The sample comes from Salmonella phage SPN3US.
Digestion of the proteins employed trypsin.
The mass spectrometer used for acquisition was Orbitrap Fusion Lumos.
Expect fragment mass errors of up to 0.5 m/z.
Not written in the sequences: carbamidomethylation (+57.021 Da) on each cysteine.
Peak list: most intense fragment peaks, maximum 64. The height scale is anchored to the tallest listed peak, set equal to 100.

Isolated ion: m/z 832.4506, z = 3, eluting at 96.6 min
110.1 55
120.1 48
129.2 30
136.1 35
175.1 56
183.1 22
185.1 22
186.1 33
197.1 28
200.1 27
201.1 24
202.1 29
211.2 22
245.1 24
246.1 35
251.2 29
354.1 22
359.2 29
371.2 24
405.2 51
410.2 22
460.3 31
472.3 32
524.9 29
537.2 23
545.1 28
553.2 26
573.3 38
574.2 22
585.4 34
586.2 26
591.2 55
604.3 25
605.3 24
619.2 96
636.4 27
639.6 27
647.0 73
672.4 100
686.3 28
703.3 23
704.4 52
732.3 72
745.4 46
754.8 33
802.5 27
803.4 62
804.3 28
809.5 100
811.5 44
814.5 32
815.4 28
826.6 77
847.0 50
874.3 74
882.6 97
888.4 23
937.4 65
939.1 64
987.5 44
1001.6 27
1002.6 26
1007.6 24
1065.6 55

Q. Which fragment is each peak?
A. 175.1: y1; 246.1: y2; 359.2: y3; 472.3: y4; 585.4: y5; 672.4: y6; 809.5: y7; 405.2: y7++; 937.4: y8; 1065.6: y9; 647.0: y11++; 704.4: y12++; 754.8: y13++; 811.5: y14++; 847.0: y15++; 882.6: y16++; 939.1: y17++; 1007.6: y18++; 354.1: b3; 619.2: b5; 732.3: b6; 803.4: b7; 874.3: b8; 987.5: b9; 802.5: y14-H2O++; 197.1: a2; 826.6: p-H2O+++; 110.1: immonium H; 804.3: b7 13C

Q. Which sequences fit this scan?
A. (pyro)-QIEQHLAALTDNLQQHSLLIAR, probability 99%